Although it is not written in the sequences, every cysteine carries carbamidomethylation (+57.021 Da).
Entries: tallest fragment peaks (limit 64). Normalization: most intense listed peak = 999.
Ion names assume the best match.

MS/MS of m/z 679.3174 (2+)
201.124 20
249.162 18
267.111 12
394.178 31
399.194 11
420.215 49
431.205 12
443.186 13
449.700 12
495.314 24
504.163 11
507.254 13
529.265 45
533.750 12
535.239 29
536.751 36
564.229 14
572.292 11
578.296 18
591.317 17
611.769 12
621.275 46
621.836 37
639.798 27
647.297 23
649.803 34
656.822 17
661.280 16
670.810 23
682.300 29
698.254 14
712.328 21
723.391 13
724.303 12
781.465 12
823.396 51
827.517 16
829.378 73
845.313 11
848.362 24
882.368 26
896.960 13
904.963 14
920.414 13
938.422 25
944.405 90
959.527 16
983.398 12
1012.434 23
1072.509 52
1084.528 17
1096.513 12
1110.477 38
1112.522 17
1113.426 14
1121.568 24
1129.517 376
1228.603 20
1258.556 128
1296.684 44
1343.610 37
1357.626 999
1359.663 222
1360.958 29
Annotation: parent (1357.63); y10 (1129.52); y11 (1258.56); y8 (944.41); y7 (829.38); y9 (1072.51); b7 (823.40); y4 (420.22); y11-NH3^2+ (621.28); b5 (529.27); b10 (1110.48); y9^2+ (536.75); y5 (535.24); y6 (682.30); b8 (938.42); parent-NH3^2+ (670.81); a2 (201.12); b8-H2O (920.41)
Peptide matches: {"VEGKDFFDGDTK": "99%"}
PTMs: none
Monoisotopic mass: 1356.6198 Da
Precursor mass error: +0.4 ppm
Matched intensity: 67%
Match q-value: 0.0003
Measured neutral mass: 1356.620 Da
Termini: one end was not made by the enzyme
Stretches of unproven order: G9-D10, T11-K12

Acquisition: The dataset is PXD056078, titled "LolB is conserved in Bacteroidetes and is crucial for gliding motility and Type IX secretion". Material from Flavobacterium johnsoniae was analysed. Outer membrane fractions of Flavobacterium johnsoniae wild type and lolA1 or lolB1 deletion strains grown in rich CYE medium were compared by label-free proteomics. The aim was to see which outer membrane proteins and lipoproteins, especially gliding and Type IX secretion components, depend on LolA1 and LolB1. Enzymatic digestion was performed using trypsin. Which instrument? timsTOF Pro.